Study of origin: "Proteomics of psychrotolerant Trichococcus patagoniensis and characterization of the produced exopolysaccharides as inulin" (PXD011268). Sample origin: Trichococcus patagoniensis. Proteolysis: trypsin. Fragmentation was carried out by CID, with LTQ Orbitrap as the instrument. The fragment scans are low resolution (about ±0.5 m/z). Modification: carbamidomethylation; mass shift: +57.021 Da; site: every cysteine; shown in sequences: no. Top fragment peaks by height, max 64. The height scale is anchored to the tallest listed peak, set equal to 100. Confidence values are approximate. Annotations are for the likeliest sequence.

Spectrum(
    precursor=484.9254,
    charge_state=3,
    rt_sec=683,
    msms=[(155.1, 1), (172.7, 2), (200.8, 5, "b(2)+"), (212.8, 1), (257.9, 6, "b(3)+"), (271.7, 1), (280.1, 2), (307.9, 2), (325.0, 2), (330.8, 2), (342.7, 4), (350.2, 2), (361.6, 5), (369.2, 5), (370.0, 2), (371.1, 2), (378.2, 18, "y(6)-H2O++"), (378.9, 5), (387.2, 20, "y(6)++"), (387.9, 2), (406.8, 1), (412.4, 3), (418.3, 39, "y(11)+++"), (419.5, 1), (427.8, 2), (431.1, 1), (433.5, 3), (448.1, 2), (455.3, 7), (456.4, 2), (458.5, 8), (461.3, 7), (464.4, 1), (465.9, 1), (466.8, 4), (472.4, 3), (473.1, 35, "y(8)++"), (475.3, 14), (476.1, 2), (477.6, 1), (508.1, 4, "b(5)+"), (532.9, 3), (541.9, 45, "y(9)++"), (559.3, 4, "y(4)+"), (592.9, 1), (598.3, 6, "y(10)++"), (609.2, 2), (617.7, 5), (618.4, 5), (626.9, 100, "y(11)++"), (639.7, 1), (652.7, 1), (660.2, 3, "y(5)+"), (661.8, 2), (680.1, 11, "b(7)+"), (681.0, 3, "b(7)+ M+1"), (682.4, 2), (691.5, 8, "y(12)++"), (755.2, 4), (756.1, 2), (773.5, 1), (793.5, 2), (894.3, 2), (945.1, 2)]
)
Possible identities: {"AEGIHGDLTQQKR": 0.99}
Mods: none | Calculated mass: 1451.7481 Da | Cleavages seen: 8 of 12 | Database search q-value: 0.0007 | From protein: DEAD-box ATP-dependent RNA helicase CshA (cshA, A0A2T5IF61) | Observed mass: 1451.754 Da | Residues the ladder does not order: G6-D7, Q10-R13